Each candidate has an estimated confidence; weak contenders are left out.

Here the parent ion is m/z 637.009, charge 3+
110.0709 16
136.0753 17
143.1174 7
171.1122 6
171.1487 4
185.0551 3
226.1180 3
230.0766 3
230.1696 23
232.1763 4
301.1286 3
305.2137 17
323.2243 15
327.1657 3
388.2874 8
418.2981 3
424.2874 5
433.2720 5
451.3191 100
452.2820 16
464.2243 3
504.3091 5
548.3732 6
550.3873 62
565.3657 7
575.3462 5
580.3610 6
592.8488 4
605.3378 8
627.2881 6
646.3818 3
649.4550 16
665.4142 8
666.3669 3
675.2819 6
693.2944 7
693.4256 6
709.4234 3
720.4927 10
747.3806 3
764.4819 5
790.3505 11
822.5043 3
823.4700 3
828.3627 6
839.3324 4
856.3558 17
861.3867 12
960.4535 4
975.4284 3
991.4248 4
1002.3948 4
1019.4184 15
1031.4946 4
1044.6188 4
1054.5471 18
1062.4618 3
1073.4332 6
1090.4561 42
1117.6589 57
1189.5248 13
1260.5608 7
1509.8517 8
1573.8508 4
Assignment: DNPQTHYYAVAVVK(tmtpro)
Confidence: 0.99
Theoretical neutral mass: 1908.0066 Da
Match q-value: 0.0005
From protein: Serotransferrin (TF, Q29443)
Protein positions: 107-120
Organism: Bos taurus
Interpreted peaks: Imm-H = 110.07, Imm-Y = 136.08, internal-AV-CO = 143.12, internal-AV = 171.11, internal-PQ = 226.12, b2 = 230.08, internal-HY = 301.13, intact tag = 305.21, internal-PQT = 327.17, y1 = 451.32, internal-PQTH = 464.22, y2 = 550.39, internal-PQTHY = 627.29, y3 = 649.46, b6-H2O = 675.28, b6 = 693.29, y4 = 720.49, internal-PQTHYY = 790.35, a7 = 828.36, b7-NH3 = 839.33, b7 = 856.36, a8 = 991.42, b8-NH3 = 1002.39, b8 = 1019.42, a9 = 1062.46, b9-NH3 = 1073.43, b9 = 1090.46, b10 = 1189.52, b11 = 1260.56

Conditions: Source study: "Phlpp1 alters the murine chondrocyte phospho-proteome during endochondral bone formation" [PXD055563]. Organism(s): Mus musculus. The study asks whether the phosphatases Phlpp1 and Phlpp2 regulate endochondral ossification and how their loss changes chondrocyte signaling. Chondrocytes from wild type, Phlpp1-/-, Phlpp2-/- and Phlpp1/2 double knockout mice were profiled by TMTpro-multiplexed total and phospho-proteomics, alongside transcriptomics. Digestion of the proteins employed trypsin. The instrument used was Orbitrap Fusion Lumos.